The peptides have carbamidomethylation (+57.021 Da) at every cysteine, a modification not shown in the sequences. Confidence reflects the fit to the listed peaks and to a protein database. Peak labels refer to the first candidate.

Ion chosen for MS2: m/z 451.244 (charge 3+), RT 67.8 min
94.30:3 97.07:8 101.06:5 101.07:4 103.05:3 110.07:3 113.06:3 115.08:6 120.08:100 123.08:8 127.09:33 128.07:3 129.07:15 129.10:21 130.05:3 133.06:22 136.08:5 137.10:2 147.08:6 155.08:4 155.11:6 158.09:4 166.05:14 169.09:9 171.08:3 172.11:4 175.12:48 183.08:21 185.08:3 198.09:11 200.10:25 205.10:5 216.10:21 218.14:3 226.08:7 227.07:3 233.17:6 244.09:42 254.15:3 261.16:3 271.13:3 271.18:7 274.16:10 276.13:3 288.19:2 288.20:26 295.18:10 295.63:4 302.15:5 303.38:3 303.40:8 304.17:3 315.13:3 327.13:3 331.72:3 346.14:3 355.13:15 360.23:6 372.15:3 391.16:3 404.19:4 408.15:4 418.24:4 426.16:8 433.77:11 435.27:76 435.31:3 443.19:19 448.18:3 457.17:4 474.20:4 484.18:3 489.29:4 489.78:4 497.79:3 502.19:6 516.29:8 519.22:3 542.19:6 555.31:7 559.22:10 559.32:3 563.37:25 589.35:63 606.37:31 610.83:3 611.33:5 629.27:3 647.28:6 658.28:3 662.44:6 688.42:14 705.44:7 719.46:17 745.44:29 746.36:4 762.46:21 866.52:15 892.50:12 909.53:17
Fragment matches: 175.12 [y1 +R]; 288.20 [y2 +I]; 435.27 [y3 +F]; 218.14 [y3++]; 606.37 [y4 +K[Carbamyl]]; 705.44 [y5 +V]; 762.46 [y6 +G]; 909.53 [y7 +F]; 200.10 [b2 +AQ]; 315.13 [b3 +D]; 443.19 [b4 +Q]; 647.28 [b6 +FG]; 158.09 [y1-NH3]; 271.18 [y2-NH3]; 418.24 [y3-NH3]; 589.35 [y4-NH3]; 295.18 [y4-NH3++]; 688.42 [y5-NH3]; 745.44 [y6-NH3]; 892.50 [y7-NH3]; 183.08 [b2-NH3]; 426.16 [b4-NH3]; 629.27 [b6-H2O]; 172.11 [a2]; 205.10 [internal FG]; 216.10 [internal QD-CO]; 233.17 [internal FI-CO]; 244.09 [internal QD]; 261.16 [internal FI]; 276.13 [internal QF]; 304.17 [internal FGV]; 372.15 [internal QDQ]; 391.16 [internal DQF]; 448.18 [internal DQFG]; 519.22 [internal QDQF]; 101.07 [imm. Q]; 120.08 [imm. F]
Interpretation: AQDQFGVK[Carbamyl]FIR
Assignment confidence: 90%
Modifications: carbamylation on K8
Chemical formula: C61H94N18O17
Calculated mass: 1350.7044 Da
Matched intensity: 60%
Cleavages seen: 9 of 10
Residues whose order the peaks leave open: A1-Q2

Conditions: Species sampled: Methanococcus maripaludis. Sample conditions: strain: JJ (DSM 2067); genome: CP026606; material: cells; medium: McSe medium. Protein cleavage by trypsin. Mass spectrometer Q Exactive, fragmentation HCD.